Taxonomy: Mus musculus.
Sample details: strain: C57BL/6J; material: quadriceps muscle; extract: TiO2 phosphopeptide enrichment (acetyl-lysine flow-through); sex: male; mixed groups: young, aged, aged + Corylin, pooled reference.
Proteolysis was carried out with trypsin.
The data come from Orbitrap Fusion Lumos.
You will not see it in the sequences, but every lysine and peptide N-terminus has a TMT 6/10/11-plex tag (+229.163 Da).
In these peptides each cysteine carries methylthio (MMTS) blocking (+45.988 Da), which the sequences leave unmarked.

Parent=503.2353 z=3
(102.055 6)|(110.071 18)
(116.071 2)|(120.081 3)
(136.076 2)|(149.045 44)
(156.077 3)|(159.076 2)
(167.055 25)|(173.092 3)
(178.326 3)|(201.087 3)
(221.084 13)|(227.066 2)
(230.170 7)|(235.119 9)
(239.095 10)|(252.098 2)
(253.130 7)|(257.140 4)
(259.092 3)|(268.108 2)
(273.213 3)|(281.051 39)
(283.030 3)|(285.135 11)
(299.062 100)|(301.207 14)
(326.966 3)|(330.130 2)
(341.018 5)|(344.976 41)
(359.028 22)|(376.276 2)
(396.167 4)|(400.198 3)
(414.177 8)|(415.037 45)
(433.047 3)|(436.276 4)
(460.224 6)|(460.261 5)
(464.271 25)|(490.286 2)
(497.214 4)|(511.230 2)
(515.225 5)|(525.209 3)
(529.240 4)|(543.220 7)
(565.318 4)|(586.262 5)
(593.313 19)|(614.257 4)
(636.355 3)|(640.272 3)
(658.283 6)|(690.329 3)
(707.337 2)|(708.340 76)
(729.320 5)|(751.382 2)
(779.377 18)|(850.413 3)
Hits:
1) AYEDAAEEFHP - secure
Modified residues: only the fixed ones
Elemental formula: C65[13C]4H95N14[15N]O23
Calculated mass: 1506.6830 Da
Protein: Calsequestrin-1 (Casq1, O09165)
Residues: 196-206
Assignments: immonium E (102.055) | immonium H (110.071) | y1 (116.071) | immonium F (120.081) | immonium Y (136.076) | whole tag (230.170) | y2-H2O (235.119) | y2 (253.130) | a1 (273.213) | b1 (301.207) | internal AEE (330.130) | internal EFH-H2O (396.167) | y3 (400.198) | internal EFH (414.177) | a2 (436.276) | b2 (464.271) | y4-H2O (511.230) | y4 (529.240) | internal EEFH (543.220) | a3 (565.318) | b3 (593.313) | y5-H2O (640.272) | y5 (658.283) | b4-H2O (690.329) | b4 (708.340) | y6 (729.320) | a5 (751.382) | b5 (779.377) | b6 (850.413)